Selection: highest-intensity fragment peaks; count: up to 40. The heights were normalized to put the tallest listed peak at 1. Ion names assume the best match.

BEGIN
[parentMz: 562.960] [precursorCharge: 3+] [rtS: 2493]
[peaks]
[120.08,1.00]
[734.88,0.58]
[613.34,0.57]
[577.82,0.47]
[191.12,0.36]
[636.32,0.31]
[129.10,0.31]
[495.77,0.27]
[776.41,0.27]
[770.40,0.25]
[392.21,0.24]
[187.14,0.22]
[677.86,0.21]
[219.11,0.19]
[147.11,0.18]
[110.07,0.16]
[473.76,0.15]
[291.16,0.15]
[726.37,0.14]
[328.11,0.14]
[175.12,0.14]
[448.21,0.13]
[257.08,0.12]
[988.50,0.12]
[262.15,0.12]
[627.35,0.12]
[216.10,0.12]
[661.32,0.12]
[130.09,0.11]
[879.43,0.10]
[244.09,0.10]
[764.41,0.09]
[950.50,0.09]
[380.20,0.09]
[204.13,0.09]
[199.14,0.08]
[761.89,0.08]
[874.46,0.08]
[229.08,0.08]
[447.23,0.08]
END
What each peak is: {"175.12": "y1 +R", "627.35": "y5", "577.82": "y11 2+", "613.34": "y12 2+ +A", "677.86": "y13 2+ +E", "734.88": "y14 2+ +N", "770.40": "y15 2+ +A", "219.11": "b2 +FA", "726.37": "y14-NH3 2+", "761.89": "y15-NH3 2+", "191.12": "a2", "216.10": "internal-NE-CO", "244.09": "internal-NE", "120.08": "imm(F)"}
Likeliest peptide: FANEAGGLSGRPLQNR (strong)
Modified residues: none; Elemental formula: C71H115N25O23; Bonds covered: 7 of 15; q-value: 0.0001; Source protein: Dihydroorotate dehydrogenase (quinone) (pyrD, Q9KRZ2); Protein positions: 259-274; Stretches of unproven order: G6-R11, P12-N15

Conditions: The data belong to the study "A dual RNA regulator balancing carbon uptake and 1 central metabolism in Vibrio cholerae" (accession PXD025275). The sample under study is from Vibrio cholerae O1 biovar El Tor str. N16961. Sample conditions: material: cell lysate immunoprecipitate; genotype: wild type with SPA-tagged vcdP over-expression plasmid; treatment: anti-FLAG pull-down; medium: LB; time: mid-log phase. The protein sample was treated with trypsin for digestion. Spectra from Q Exactive Plus, fragmentation method HCD.